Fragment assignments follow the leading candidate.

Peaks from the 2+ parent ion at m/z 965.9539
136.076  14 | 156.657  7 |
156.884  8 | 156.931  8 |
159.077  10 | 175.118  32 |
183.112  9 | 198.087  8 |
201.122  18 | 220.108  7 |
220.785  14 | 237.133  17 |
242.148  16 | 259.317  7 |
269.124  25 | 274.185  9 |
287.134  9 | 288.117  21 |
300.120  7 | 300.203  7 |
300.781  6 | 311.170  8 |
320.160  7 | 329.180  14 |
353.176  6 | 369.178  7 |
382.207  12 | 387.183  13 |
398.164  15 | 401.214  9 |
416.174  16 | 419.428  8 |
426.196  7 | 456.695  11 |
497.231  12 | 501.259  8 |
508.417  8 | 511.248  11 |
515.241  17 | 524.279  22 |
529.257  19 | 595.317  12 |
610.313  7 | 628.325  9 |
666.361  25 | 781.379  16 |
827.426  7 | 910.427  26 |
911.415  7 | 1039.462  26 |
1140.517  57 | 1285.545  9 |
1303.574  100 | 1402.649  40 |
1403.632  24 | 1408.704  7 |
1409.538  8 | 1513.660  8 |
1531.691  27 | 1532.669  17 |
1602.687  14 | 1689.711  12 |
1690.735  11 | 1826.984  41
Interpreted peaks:
m/z 175.12: y1
m/z 274.19: y2
m/z 524.28: y4
m/z 595.32: y5
m/z 666.36: y6
m/z 781.38: y7
m/z 910.43: y8
m/z 1039.46: y9
m/z 1140.52: y10
m/z 1303.57: y11
m/z 1402.65: y12
m/z 1531.69: y13
m/z 242.15: b3
m/z 329.18: b4
m/z 529.26: b6
m/z 628.33: b7
m/z 1285.55: y11-H2O
m/z 1513.66: y13-H2O
m/z 311.17: b4-H2O
m/z 382.21: b5-H2O
m/z 511.25: b6-H2O
m/z 610.31: b7-H2O
m/z 159.08: internal-SA
m/z 183.11: internal-IS-H2O
m/z 201.12: internal-IS
m/z 288.12: internal-SAE
m/z 387.18: internal-SAEV
m/z 136.08: Y immonium
Proposed peptide: GAISAEVYTEEDAASYVR
Probability correct: 99%
Chemical formula: C83H127N21O32; Monoisotopic mass: 1929.8956 Da; Taxon: Homo sapiens; Residues the ladder does not order: G1-I3, S15-Y16

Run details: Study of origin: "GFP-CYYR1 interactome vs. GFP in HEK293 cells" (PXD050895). Sample source (organism): Homo sapiens. Digestion protease: trypsin. Fragment spectra were generated by HCD and measured on Q Exactive HF-X.